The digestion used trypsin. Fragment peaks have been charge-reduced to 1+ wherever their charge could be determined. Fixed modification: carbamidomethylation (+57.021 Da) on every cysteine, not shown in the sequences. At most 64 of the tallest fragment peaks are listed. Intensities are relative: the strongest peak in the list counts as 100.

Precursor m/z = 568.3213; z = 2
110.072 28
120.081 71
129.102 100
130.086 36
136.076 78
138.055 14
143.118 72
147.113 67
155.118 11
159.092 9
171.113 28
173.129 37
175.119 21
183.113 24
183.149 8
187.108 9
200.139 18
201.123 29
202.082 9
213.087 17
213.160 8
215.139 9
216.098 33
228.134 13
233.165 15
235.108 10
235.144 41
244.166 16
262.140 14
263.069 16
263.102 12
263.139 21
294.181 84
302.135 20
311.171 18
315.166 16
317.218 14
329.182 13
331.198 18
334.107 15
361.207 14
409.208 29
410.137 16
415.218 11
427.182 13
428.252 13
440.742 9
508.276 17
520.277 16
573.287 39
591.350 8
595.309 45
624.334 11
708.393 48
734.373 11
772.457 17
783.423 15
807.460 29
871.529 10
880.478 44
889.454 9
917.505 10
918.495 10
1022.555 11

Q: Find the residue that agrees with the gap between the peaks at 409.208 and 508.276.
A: Observed 99.068, residue mass 99.068, matched to valine (V).

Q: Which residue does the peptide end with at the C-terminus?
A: Lysine, symbol K.

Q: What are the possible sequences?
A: LSQVLSVDFK, 0.99

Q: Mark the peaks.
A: 129.102 = y1-H2O | 294.181 = y2 | 120.081 = immonium F | 147.113 = y1 | 708.393 = y6 | 595.309 = y5 | 173.129 = a2 | 130.086 = y1-NH3 | 807.460 = y7 | 201.123 = b2 | 409.208 = y3 | 183.113 = b2-H2O | 302.135 = int. SVD | 311.171 = b3-H2O | 508.276 = y4 | 315.166 = int. SQV | 329.182 = b3 | 428.252 = b4 | 415.218 = int. LSVD | 1022.555 = y9 | 917.505 = y8-H2O | 918.495 = y8-NH3